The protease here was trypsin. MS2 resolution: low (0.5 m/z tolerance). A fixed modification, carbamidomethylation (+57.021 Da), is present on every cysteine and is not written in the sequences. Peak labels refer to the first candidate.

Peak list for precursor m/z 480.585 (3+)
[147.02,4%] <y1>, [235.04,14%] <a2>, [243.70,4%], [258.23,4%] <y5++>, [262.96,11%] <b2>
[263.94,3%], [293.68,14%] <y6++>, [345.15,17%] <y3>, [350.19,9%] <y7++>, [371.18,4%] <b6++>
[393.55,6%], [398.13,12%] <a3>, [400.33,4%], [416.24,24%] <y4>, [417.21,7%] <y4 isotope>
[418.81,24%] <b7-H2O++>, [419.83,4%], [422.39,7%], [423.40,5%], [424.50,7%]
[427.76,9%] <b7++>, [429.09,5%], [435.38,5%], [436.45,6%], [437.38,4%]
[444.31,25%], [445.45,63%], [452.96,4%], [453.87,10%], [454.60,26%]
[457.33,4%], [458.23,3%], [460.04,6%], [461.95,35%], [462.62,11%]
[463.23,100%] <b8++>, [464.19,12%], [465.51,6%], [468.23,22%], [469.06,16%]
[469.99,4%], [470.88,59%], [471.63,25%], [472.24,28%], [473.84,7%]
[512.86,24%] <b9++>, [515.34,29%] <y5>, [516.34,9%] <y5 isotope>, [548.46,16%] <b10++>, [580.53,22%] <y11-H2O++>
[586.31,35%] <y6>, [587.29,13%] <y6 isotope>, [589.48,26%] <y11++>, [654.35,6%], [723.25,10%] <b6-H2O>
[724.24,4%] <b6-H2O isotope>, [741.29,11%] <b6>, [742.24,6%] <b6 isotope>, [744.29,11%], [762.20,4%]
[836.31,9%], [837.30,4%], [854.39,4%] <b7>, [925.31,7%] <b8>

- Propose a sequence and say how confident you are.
    DFYDISIAVATPK (prob. 0.99)

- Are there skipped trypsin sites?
  No site was missed.